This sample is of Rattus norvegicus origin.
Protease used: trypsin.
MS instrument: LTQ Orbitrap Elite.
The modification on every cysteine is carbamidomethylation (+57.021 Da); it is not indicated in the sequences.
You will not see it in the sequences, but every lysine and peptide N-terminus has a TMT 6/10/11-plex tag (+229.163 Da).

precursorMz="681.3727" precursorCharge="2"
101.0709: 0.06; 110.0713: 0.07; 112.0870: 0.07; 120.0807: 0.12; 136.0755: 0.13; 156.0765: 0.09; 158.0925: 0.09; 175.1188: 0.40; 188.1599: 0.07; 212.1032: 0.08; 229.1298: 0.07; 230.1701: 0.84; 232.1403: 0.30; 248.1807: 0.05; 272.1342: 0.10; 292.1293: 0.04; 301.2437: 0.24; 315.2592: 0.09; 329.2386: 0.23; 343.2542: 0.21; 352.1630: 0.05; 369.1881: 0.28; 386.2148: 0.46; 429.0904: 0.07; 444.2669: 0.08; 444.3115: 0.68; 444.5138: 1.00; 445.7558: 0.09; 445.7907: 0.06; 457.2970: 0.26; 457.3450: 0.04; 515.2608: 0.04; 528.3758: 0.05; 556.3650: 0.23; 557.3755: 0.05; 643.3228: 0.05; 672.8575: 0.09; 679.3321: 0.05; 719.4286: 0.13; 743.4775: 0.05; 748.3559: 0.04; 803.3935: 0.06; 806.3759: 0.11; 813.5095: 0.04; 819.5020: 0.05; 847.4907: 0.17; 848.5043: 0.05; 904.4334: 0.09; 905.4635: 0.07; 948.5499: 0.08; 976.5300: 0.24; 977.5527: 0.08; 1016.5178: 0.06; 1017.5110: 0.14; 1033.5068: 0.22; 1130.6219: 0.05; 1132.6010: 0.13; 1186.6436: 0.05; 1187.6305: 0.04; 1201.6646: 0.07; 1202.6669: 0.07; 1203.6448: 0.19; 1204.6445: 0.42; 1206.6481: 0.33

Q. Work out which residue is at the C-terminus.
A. Arginine (R)

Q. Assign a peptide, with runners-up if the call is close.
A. VQVYQEPNR
Confidence: 99%

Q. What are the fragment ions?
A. 101.07 immonium Q, 112.09 immonium R-NH3, 136.08 immonium Y, 158.09 y1-NH3+, 175.12 y1+, 230.17 cleaved tag, 272.13 y2-NH3+, 301.24 a1+, 329.24 b1+, 369.19 y3-NH3+, 386.21 y3+, 457.30 b2+, 515.26 y4+, 528.38 a3+, 556.37 b3+, 672.86 prec-NH3++, 719.43 b4+, 806.38 y6+, 847.49 b5+, 976.53 b6+, 1033.51 y8+, 1187.63 b8+

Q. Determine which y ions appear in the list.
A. y1, y3, y4, y6 and y8.